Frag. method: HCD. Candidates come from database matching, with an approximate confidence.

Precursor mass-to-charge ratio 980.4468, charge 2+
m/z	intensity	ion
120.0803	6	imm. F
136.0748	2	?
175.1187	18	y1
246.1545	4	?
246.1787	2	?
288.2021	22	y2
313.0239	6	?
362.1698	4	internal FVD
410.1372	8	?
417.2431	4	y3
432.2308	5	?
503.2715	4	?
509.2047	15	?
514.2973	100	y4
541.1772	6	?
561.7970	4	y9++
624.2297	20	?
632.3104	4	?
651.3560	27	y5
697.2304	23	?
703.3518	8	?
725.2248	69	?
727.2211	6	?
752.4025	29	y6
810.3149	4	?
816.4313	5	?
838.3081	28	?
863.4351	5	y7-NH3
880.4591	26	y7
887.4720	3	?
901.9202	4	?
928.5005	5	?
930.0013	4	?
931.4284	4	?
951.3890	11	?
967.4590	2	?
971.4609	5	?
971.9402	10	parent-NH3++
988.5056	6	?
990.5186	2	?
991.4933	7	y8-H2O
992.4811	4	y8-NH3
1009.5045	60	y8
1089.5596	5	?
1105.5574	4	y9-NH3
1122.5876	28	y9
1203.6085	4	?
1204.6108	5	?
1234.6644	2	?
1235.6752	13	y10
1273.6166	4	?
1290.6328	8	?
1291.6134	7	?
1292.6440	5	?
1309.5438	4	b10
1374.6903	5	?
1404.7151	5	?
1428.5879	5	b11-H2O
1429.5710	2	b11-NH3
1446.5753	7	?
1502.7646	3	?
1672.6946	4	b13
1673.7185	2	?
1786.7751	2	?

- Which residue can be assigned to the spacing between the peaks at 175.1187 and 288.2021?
  The gap equals 113.0834 and corresponds to leucine or isoleucine (L/I), which has a residue mass of 113.0841.

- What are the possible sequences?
  [Carbamyl]-C[Carbamidomethyl]FVDC[Carbamidomethyl]LIEQTHPEIR
Certainty: high

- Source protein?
  116 kDa U5 small nuclear ribonucleoprotein component (EFTUD2, Q15029), residues 144 to 158.

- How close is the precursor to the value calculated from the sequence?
  Error -9.6 ppm vs. calculated m/z 980.4562.

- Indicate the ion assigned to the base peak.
  The peak at m/z 514.2973 is the ion y4, which here means the last 4 residues (PEIR), charge 1+.

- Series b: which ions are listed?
  b10 and b13.